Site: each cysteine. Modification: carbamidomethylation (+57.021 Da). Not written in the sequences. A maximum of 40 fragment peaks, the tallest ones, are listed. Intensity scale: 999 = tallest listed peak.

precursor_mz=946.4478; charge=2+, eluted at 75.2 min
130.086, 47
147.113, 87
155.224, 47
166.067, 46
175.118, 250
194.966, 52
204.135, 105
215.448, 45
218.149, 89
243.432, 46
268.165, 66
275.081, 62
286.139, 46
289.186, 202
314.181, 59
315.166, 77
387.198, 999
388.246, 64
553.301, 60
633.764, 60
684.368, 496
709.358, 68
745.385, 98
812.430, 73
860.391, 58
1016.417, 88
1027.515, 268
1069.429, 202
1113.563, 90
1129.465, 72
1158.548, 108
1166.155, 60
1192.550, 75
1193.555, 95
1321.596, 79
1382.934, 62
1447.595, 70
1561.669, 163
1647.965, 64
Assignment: ALFEDSAMSQQPTVPDR
Chance of being right: 90%
Modifications: none
Theoretical neutral mass: 1890.8782 Da
Mass error: +1.5 ppm
Bond coverage: 6 of 16
Species: Escherichia coli
Order taken from the database: A1-A7, S9-Q10, P12-V14, P15-D16
Ions assigned:
* 175.118 = y1
* 387.198 = y3
* 684.368 = y6
* 812.430 = y7
* 1027.515 = y9
* 1158.548 = y10

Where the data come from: In terms of species, the sample is from Escherichia coli. Experimental condition: strain: K-12; material: cell pellet; medium: M9 minimal medium with glucose. The proteins underwent trypsin digestion. How were the spectra acquired? On Q Exactive Plus, using HCD.